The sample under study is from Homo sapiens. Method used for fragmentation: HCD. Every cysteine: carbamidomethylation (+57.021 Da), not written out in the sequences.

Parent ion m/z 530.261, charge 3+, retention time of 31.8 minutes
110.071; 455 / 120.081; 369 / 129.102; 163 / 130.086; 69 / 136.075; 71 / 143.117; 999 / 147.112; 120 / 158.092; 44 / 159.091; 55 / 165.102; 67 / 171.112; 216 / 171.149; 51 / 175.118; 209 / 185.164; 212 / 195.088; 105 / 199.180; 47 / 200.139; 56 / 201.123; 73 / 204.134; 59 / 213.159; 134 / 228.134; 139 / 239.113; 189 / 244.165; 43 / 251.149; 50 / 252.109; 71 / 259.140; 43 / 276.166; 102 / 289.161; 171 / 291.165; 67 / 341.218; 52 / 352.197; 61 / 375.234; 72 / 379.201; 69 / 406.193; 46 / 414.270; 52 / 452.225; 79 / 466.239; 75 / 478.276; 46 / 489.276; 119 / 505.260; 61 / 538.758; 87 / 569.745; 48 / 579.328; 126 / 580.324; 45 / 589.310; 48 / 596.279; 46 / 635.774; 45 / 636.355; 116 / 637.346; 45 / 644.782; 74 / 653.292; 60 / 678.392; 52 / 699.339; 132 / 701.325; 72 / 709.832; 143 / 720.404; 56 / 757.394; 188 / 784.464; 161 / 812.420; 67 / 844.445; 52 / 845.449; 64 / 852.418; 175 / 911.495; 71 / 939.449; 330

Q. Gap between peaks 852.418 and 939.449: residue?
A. They sit 87.031 apart, and that matches serine (S) (residue mass 87.032).

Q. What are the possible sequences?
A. GLLDNHSSEFNVTR (99%)

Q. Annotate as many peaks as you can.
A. y1 175.118, y2 276.166, y3 375.234, y4 489.276, y7 852.418, y8 939.449, y9 2+ 538.758, y11 2+ 653.292, y12 2+ 709.832, b2 171.112, y1-NH3 158.092, y2-NH3 259.140, y11-NH3 2+ 644.782, y12-NH3 2+ 701.325, a2 143.117, VT internal 201.123, NH internal 252.109, immonium H 110.071, immonium F 120.081

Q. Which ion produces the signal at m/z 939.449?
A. The ion y8 gives the peak at m/z 939.449; it corresponds to the last 8 residues (SSEFNVTR), charge 1+.

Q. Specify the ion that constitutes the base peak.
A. m/z 143.117 is due to a2, that is, the first 2 residues (GL), charge 1+, minus CO.